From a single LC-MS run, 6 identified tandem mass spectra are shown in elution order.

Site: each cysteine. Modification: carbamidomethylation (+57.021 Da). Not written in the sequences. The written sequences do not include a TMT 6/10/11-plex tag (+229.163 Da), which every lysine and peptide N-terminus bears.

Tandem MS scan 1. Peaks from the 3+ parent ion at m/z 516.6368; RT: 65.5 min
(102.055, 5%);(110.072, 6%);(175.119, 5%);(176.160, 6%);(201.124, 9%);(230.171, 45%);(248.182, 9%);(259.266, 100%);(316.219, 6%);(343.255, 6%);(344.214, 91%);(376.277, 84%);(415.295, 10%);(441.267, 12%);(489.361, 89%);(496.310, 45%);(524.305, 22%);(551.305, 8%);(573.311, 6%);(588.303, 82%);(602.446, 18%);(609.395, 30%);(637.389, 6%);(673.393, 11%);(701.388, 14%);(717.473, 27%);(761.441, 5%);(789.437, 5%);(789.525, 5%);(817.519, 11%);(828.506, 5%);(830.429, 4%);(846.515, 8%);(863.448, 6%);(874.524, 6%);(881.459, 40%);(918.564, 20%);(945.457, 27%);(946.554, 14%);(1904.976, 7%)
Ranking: {"NPM[Oxidation]IEDILK at M+1": 0.99}
Annotation: Imm-E 102.055 | whole tag 230.171 | a1 316.219 | b1 344.214 | y1 376.277 | b2 441.267 | y2 489.361 | b3-CH4SO 524.305 | b3 588.303 | y3 602.446 | b4-CH4SO 637.389 | a4 673.393 | b4 701.388 | y4 717.473 | y5-H2O 828.506 | b5 830.429 | y5 846.515 | b6-CH4SO 881.459 | b6 945.457

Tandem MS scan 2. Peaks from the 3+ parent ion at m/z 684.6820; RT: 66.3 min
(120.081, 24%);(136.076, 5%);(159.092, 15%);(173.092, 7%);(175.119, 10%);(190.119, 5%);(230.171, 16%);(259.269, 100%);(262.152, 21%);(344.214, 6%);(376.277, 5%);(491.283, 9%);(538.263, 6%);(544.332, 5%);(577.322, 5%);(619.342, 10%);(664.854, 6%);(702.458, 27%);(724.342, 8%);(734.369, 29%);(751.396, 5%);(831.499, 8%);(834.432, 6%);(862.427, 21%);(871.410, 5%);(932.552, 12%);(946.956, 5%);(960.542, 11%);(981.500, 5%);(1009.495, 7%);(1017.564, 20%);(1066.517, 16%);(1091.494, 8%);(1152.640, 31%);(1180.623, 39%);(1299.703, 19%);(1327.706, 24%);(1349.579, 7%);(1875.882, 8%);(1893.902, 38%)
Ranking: {"KDEEGYFWFESR at M+1": 0.99}
Annotation: Imm-F 120.081 | Imm-Y 136.076 | Imm-W 159.092 | y1 175.119 | whole tag 230.171 | y2 262.152 | y4 538.263 | b2 702.458 | y5 724.342 | b3 831.499 | y6 871.410 | a4 932.552 | b4 960.542 | b5 1017.564 | y8 1091.494 | a6 1152.640 | b6 1180.623 | a7 1299.703 | b7 1327.706 | y10 1349.579

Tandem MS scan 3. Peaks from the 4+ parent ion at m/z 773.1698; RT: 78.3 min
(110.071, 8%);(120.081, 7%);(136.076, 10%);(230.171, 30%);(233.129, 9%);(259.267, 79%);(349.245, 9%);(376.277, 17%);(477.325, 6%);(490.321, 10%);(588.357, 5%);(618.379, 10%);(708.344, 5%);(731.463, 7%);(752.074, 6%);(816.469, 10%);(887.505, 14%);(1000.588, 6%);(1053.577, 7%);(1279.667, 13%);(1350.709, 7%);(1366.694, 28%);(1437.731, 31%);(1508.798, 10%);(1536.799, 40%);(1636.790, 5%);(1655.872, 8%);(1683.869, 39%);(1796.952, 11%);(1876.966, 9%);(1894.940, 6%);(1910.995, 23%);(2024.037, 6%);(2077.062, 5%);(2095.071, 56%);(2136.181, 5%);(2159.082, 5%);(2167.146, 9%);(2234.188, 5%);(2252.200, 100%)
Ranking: {"AYEN[Deamidated]KEGDAVFINVNYAIQNK at M+1": 0.85}
Annotation: Imm-F 120.081 | Imm-Y 136.076 | whole tag 230.171 | y1 376.277 | y2 490.321 | y3 618.379 | b4 708.344 | y4 731.463 | b8 1366.694 | b9 1437.731 | a10 1508.798 | b10 1536.799 | a11 1655.872 | b11 1683.869 | b12 1796.952 | b13 1910.995

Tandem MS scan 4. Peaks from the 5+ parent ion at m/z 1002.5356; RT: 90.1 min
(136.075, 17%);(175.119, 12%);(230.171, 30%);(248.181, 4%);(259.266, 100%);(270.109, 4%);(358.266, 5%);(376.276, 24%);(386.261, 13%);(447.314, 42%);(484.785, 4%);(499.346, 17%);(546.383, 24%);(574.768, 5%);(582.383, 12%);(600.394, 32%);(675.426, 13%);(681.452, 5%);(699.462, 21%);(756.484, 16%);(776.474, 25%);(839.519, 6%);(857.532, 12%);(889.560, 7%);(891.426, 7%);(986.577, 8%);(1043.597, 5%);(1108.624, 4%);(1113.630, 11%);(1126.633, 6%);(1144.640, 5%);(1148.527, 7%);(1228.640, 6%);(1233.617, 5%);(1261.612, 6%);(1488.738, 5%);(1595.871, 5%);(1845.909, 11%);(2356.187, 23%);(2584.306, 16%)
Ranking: {"GVLTVGTEGTYEPFTYHDKDTDKLTGYDVEVITEVAK at M+1": 0.90}
Annotation: Imm-Y 136.075 | whole tag 230.171 | a2 358.266 | y1 376.276 | b2 386.261 | y2 447.314 | b3 499.346 | y3 546.383 | b4-H2O 582.383 | b4 600.394 | y4 675.426 | b5-H2O 681.452 | b5 699.462 | b6 756.484 | y5 776.474 | b7-H2O 839.519 | b7 857.532 | y6 889.560 | b8 986.577 | b9 1043.597 | b10-H2O 1126.633 | b10 1144.640

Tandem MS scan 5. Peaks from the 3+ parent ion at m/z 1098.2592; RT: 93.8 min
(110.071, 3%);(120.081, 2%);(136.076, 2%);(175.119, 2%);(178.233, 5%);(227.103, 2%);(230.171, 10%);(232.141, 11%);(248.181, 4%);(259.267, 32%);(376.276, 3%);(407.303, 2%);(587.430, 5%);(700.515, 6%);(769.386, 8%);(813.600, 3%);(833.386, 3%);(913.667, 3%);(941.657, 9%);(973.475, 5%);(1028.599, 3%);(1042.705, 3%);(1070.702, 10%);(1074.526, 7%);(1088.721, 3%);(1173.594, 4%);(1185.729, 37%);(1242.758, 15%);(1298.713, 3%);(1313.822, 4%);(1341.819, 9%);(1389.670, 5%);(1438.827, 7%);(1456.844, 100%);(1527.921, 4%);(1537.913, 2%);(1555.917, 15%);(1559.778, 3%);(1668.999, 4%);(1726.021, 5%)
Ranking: {"KLLQEN[Deamidated]GVDVIGISEVTGFPEIM[Oxidation]DGR at M+1": 0.90}
Annotation: Imm-F 120.081 | y1 175.119 | int PE 227.103 | whole tag 230.171 | y2 232.141 | b3(2+) 407.303 | b1 587.430 | b2 700.515 | y7-CH4SO 769.386 | b3 813.600 | y7 833.386 | a4 913.667 | b4 941.657 | y9-CH4SO 973.475 | a5 1042.705 | b5 1070.702 | y10-CH4SO 1074.526 | y11-CH4SO 1173.594 | b6 1185.729 | b7 1242.758 | a8 1313.822 | b8 1341.819 | y13-CH4SO 1389.670 | b9-H2O 1438.827 | b9 1456.844 | a10 1527.921 | b10-H2O 1537.913 | b10 1555.917 | y15-CH4SO 1559.778 | b11 1668.999 | b12 1726.021

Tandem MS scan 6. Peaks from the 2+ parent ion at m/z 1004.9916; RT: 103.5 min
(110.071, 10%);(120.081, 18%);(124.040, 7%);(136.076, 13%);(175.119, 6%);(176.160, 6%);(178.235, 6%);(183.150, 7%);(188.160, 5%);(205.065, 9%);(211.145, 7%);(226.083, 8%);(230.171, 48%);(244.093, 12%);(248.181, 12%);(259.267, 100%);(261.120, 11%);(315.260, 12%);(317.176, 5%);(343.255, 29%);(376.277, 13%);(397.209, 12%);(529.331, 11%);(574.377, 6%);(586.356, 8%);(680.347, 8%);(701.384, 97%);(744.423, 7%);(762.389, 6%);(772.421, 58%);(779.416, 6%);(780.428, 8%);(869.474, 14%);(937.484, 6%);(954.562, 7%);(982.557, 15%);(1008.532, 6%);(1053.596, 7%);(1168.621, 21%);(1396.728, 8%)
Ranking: {"LWGDAPLADLDFGM[Oxidation]NQ at M+1": 0.99}
Annotation: Imm-F 120.081 | int PL-CO 183.150 | int GM[Oxidation] 205.065 | int PL 211.145 | whole tag 230.171 | y2-NH3 244.093 | y2 261.120 | a1 315.260 | b1 343.255 | int DAPL 397.209 | b2 529.331 | b3 586.356 | b4 701.384 | a5 744.423 | b5 772.421 | b6 869.474 | a7 954.562 | b7 982.557 | b8 1053.596 | b9 1168.621 | b11 1396.728

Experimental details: Source species: Bacillus subtilis PY79. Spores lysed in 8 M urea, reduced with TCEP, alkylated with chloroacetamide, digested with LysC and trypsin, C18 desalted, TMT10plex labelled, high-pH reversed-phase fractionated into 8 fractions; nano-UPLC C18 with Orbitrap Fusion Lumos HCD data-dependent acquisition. Experimental condition: strain: PY79; material: mature spores; extract: high pH reversed-phase peptide fraction; fraction: 4. Protein digestion was performed with trypsin.